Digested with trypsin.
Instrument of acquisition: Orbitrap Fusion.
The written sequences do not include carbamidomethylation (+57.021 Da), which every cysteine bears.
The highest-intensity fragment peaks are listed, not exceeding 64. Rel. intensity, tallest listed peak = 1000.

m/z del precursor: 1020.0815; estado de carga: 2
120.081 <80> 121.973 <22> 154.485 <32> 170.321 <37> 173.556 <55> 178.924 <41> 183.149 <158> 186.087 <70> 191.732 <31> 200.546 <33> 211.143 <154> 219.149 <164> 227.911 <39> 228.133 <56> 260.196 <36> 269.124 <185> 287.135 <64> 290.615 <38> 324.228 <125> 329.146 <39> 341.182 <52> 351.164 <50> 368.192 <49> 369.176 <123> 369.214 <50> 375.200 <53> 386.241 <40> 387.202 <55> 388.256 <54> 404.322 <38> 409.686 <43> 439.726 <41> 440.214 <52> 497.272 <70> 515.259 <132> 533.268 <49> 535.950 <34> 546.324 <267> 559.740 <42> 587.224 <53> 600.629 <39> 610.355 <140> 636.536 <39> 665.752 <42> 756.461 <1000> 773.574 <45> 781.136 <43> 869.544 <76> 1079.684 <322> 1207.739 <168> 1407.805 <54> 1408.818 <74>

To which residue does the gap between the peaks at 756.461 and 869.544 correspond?
The residue matching the gap of 113.083 is leucine or isoleucine (L/I), residue mass 113.084.

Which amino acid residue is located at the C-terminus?
Lysine (K).

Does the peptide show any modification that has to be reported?
No, none.

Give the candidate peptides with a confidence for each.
{"FVQGTVAEGAPIIPISAQLK": 0.99}

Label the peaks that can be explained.
120.081: imm. F, 183.149: int PI-28, 186.087: int QG, 211.143: int PI, 219.149: a2, 228.133: int VQ, 260.196: y2, 269.124: int QGT-18, 287.135: int QGT, 324.228: int PII, 329.146: int AEGA, 369.214: int PISA, 375.200: b3, 388.256: y3, 497.272: int PISAQ, 515.259: b5-18, 533.268: b5, 546.324: y5, 610.355: int PISAQL, 756.461: y7, 869.544: y8, 1079.684: y10, 1207.739: y12, 1407.805: y14, 1408.818: y14 isotope

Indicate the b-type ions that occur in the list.
b3 and b5.

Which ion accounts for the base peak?
m/z 756.461 is identified as y7, representing the last 7 residues (PISAQLK), charge 1+.

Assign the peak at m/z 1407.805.
m/z 1407.805: y14, the last 14 residues (AEGAPIIPISAQLK), charge 1+.